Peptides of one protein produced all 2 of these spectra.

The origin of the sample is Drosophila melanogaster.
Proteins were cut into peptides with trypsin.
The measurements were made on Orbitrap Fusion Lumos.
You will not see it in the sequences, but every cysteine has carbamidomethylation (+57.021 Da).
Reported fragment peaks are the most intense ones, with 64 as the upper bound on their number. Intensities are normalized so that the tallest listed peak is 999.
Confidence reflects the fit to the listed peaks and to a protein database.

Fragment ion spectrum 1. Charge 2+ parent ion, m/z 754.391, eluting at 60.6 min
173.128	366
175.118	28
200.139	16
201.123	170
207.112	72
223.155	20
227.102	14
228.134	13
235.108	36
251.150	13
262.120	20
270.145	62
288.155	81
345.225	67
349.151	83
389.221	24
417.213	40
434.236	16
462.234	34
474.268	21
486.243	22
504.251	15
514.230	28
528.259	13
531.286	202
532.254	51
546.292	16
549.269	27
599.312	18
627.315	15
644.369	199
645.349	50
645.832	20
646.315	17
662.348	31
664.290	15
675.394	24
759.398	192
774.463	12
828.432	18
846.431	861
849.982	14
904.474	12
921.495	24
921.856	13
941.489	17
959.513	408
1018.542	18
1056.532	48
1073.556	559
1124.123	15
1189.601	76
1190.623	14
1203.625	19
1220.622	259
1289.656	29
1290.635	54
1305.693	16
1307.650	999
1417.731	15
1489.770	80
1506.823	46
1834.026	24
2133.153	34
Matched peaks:
- 173.128: a2
- 175.118: y1
- 200.139: int(NL-CO)
- 201.123: b2
- 207.112: int(SF-CO)
- 228.134: int(NL)
- 235.108: int(SF)
- 262.120: int(FN)
- 270.145: b3-H2O
- 288.155: b3
- 345.225: y3
- 349.151: int(SFN)
- 417.213: b4-H2O
- 462.234: int(SFNL)
- 474.268: y4
- 531.286: y5
- 549.269: b5
- 644.369: y6
- 662.348: b6
- 759.398: y7
- 828.432: y8-H2O
- 846.431: y8
- 941.489: y9-H2O
- 959.513: y9
- 1056.532: y10-NH3
- 1073.556: y10
- 1220.622: y11
- 1289.656: y12-H2O
- 1290.635: y12-NH3
- 1307.650: y12
Peptide call: TVSFNLSDIGEGIR
Confidence: near certain, 99%

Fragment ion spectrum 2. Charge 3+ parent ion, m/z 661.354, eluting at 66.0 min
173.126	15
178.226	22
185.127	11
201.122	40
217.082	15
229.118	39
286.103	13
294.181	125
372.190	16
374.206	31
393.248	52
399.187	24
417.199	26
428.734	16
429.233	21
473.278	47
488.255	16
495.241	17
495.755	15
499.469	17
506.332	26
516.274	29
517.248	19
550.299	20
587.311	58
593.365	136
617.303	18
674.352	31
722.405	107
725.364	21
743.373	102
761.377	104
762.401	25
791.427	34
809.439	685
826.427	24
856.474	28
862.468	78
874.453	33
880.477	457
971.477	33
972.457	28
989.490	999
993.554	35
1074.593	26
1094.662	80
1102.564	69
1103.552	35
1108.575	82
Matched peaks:
- 173.126: int(SL-CO)
- 185.127: int(LA)
- 201.122: int(SL)
- 217.082: int(SE)
- 229.118: int(LD)
- 294.181: y2
- 374.206: b3
- 393.248: y3
- 417.199: int(SESL)
- 429.233: int(SLDL)
- 473.278: b4
- 506.332: y4
- 587.311: b5
- 593.365: y5
- 674.352: b6
- 722.405: y6
- 743.373: b7-H2O
- 761.377: b7
- 791.427: y7-H2O
- 809.439: y7
- 862.468: y8-H2O
- 874.453: b8
- 880.477: y8
- 971.477: b9-H2O
- 972.457: b9-NH3
- 989.490: b9
- 993.554: y9
- 1102.564: b10
- 1108.575: y10
Peptide call: YPIVNSSLDLASESLVFK
Confidence: near certain, 99%

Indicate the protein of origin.
Dihydrolipoamide acetyltransferase component of pyruvate dehydrogenase complex (Dbct, Q9VXY3).

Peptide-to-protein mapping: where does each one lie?
TVSFNLSDIGEGIR (38-51), YPIVNSSLDLASESLVFK (304-321).

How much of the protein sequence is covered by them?
32 of 462 residues (7%).